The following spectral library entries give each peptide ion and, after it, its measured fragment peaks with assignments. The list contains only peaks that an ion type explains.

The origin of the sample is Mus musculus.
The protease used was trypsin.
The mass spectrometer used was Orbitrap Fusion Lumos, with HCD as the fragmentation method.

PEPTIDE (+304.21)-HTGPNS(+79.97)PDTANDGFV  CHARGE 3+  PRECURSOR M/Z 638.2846
110.0712 10 immonium H
118.0861 7 y1
120.0807 100 immonium F
265.1543 11 y2
287.0984 4 int. NDG
305.2141 21 intact tag
406.2223 10 b5^2
414.2780 4 a1
440.7330 29 b6-H3PO4^2
442.2727 22 b1
489.2587 4 b7-H3PO4^2
543.3202 12 b2
546.7725 15 b8-H3PO4^2
595.7609 12 b8^2
597.2975 9 b9-H3PO4^2
600.3416 10 b3
632.8145 9 b10-H3PO4^2
646.2842 4 b9^2
672.7990 6 b10-H2O^2
747.3484 9 b12-H3PO4^2
775.8595 6 b13-H3PO4^2
811.4365 13 b5
880.4581 21 b6-H3PO4
Confidence: 99%